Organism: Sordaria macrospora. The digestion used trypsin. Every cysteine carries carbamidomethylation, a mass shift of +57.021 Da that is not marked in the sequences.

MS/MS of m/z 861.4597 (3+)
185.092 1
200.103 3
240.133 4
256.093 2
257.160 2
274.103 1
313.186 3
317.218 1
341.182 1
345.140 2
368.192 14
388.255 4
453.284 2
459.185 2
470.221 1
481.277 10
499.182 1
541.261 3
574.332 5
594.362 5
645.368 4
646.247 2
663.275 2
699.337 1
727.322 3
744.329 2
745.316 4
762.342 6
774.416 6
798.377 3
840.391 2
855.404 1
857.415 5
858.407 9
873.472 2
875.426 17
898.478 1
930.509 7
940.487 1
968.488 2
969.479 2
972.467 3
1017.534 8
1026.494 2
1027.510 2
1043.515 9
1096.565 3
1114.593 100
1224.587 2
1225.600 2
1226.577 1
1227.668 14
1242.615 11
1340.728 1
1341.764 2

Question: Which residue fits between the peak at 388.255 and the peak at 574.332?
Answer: Spacing 186.077 -> tryptophan (W), residue mass 186.079.

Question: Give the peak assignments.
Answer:
ion	m/z
internal-PS	185.092
internal-AQ	200.103
internal-PAA	240.133
b3-H2O	256.093
b3	274.103
internal-AQI	313.186
y3	317.218
internal-PSGV	341.182
b4	345.140
internal-PAAQ	368.192
y4	388.255
b5	459.185
internal-PSGVE	470.221
internal-PAAQI	481.277
b6-NH3	499.182
internal-PSGVEA	541.261
y5	574.332
internal-PAAQIL	594.362
y6	645.368
b7-NH3	646.247
b7	663.275
b8-H2O	744.329
b8-NH3	745.316
b8	762.342
y7	774.416
b9-H2O	857.415
b9-NH3	858.407
y8	873.472
b9	875.426
y9	930.509
b10	972.467
y10	1017.534
b11-NH3	1026.494
b11	1043.515
y11-H2O	1096.565
y11	1114.593
b13-H2O	1224.587
b13-NH3	1225.600
y12	1227.668
b13	1242.615

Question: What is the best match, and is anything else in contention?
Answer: DTGANGFVLPAAQILPSGVEAWAGLK
Confidence: very high

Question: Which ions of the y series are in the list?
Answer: y3, y4, y5, y6, y7, y8, y9, y10, y11 and y12.

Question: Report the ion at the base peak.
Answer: The peak at m/z 1114.593 comes from y11, that is, the last 11 residues (PSGVEAWAGLK), charge 1+.